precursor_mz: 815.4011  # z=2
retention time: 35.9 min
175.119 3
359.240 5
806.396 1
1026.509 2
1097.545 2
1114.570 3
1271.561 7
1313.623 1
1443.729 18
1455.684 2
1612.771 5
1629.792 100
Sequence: ADLSEAANRNNDALR
Est. probability: 0.90
PTMs: none | Molecular formula: C64H108N24O26 | Monoisotopic mass: 1628.7867 Da | Mass error: +0.6 ppm | Explained intensity: 97% | Observed mass: 1628.788 Da | Order not fixed by the main ion series: A1-D2, L3-E5, A6-D12, A13-L14
Fragment annotation: 1629.792 = parent | 1443.729 = y13 | 1271.561 = b12 | 359.240 = y3 | 175.119 = y1 | 1114.570 = y10 | 1455.684 = b14 | 1097.545 = y10-NH3 | 1026.509 = y9-NH3 | 806.396 = parent-H2O²⁺ | 1313.623 = y12-NH3

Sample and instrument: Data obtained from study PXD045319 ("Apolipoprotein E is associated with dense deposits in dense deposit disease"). Taxon: Homo sapiens. Sample details: material: laser-microdissected glomeruli (FFPE kidney biopsy); clinical group: C3 glomerulonephritis. Cleavage enzyme: trypsin.